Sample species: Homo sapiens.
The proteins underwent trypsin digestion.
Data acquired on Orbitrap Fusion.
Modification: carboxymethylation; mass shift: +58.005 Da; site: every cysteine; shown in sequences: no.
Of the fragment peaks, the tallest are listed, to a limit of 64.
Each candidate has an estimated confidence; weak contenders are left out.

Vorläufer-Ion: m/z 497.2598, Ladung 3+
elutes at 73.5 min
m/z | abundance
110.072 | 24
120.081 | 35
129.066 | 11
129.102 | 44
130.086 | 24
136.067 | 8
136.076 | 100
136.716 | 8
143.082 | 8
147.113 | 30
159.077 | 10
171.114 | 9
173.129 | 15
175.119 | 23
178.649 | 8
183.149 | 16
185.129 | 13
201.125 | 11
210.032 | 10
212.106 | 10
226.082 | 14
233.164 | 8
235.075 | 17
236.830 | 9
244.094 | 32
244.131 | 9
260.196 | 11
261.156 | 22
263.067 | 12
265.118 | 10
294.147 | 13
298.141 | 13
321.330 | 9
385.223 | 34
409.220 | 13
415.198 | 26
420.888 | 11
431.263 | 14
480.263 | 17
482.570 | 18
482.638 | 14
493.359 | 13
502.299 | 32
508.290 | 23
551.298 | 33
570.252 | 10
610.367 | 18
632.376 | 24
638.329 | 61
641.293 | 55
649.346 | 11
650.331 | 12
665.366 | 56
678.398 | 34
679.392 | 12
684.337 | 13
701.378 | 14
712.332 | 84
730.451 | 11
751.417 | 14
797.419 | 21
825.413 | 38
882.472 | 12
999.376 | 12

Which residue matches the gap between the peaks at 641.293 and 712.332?
That is a gap of 71.039, so it matches alanine (A) (residue mass 71.037).

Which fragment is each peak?
147.113 [y1+], 261.156 [y2+], 431.263 [y4+], 502.299 [y5+], 665.366 [y6+], 415.198 [b3+], 641.293 [b5+], 712.332 [b6+], 825.413 [b7+], 129.102 [y1-H2O+], 130.086 [y1-NH3+], 244.131 [y2-NH3+], 684.337 [a6+], 797.419 [a7+], 298.141 [internal PEA], 136.076 [immonium Y]

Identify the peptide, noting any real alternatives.
REEPEALYAAVNK
Est. probability: 99%
Close rivals: nothing close